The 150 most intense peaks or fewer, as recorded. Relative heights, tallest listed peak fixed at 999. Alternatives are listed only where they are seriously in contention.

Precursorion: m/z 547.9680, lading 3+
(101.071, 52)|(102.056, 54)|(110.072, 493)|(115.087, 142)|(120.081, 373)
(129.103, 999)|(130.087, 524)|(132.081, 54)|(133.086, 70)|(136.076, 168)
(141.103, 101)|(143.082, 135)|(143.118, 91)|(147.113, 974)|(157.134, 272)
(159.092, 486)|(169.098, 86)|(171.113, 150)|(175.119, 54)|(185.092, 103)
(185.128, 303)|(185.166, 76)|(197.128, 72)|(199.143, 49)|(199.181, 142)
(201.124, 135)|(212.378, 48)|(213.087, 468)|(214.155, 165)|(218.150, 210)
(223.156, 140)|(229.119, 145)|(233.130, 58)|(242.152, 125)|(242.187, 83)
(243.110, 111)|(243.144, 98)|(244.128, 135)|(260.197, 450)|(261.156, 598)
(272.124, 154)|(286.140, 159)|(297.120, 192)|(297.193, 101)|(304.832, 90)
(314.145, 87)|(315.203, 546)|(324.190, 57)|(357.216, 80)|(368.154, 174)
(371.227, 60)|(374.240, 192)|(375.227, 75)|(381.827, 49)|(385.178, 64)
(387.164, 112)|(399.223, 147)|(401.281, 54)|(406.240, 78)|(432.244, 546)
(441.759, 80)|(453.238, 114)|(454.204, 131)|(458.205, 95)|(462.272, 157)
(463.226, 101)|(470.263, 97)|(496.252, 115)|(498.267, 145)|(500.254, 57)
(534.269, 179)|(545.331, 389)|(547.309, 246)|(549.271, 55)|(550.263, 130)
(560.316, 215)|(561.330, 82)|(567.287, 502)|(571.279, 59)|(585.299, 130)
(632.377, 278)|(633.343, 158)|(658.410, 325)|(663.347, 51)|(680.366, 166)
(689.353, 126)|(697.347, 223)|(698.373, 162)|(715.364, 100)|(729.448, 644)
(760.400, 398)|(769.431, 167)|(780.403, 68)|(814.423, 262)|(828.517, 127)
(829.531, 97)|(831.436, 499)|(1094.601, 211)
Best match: QNAALSILAAEWLNK
Estimated probability: 99%
PTMs: none | Theoretical neutral mass: 1640.8886 Da | Precursor mass error: -3.9 ppm | Explained intensity: 39% | Bond coverage: 12 of 14 | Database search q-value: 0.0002 | From protein: Dihydrofolate synthase/folylpolyglutamate synthase (folC, Q05865) | Location: 265-279 | Species: Bacillus subtilis | Observed mass: 1640.882 Da | Order not fixed by the main ion series: Q1-N2
Ions assigned: [(101.071, "a1+"), (102.056, "imm(E)"), (129.103, "y1-H2O+"), (130.087, "y1-NH3+"), (147.113, "y1+"), (159.092, "imm(W)"), (243.110, "b2+"), (243.144, "y2-H2O+"), (244.128, "y2-NH3+"), (261.156, "y2+"), (272.124, "internal-AAE"), (297.120, "b3-NH3+"), (314.145, "b3+"), (357.216, "y3-NH3+"), (368.154, "b4-NH3+"), (374.240, "y3+"), (385.178, "b4+"), (387.164, "internal-AEW"), (458.205, "internal-AAEW"), (498.267, "b5+"), (500.254, "internal-AEWL"), (560.316, "y4+"), (567.287, "b6-H2O+"), (585.299, "b6+"), (680.366, "b7-H2O+"), (689.353, "y5+"), (760.400, "y6+"), (831.436, "y7+")]

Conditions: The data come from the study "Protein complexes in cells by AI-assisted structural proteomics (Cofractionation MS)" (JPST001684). Organism(s): Bacillus subtilis subsp. subtilis str. 168. Experimental condition: strain: 168. For digestion, trypsin was used. Spectrometer: Q Exactive.